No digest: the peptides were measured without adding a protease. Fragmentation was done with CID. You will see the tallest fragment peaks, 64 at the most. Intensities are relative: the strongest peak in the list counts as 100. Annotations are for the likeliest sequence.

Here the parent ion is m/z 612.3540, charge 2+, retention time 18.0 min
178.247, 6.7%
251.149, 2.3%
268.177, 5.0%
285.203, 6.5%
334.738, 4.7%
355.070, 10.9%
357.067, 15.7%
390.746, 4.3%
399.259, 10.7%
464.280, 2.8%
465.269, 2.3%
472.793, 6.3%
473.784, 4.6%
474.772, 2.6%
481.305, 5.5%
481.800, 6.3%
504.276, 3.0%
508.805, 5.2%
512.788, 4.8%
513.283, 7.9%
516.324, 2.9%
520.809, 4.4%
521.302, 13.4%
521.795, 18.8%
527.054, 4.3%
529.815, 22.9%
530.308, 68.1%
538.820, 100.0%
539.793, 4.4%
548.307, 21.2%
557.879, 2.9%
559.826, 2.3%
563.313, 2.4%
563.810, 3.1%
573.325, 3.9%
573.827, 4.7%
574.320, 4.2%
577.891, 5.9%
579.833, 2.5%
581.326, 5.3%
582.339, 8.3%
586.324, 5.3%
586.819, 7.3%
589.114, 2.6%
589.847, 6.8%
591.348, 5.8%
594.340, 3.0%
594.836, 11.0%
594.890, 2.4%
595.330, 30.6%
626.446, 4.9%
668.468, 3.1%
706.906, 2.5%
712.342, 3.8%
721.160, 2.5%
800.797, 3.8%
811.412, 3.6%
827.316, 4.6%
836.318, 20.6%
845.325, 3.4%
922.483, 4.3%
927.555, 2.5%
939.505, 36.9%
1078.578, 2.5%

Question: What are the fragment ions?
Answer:
939.505,y7
529.815,b8²⁺
548.307,y8²⁺
521.302,b8-NH3²⁺
399.259,b6²⁺
285.203,b2
472.793,b7²⁺
268.177,b2-NH3
334.738,b5²⁺
539.793,y8-NH3²⁺
520.809,b8-H2O²⁺
390.746,b6-NH3²⁺
922.483,y7-NH3
712.342,y5
811.412,y6
668.468,b5
464.280,b7-NH3²⁺
1078.578,y8-NH3
927.555,b7-NH3

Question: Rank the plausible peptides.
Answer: KRKVREFNF
Chance of being right: 99%

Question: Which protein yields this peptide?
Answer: General transcription factor II-I (GTF2I, P78347), residues 343 to 351.

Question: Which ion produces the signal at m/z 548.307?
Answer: For m/z 548.307, the assignment is y8²⁺: the last 8 residues (RKVREFNF), charge 2+.

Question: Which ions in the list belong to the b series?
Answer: b2, b5, b6, b7 and b8.

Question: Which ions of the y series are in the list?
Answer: y5, y6, y7 and y8.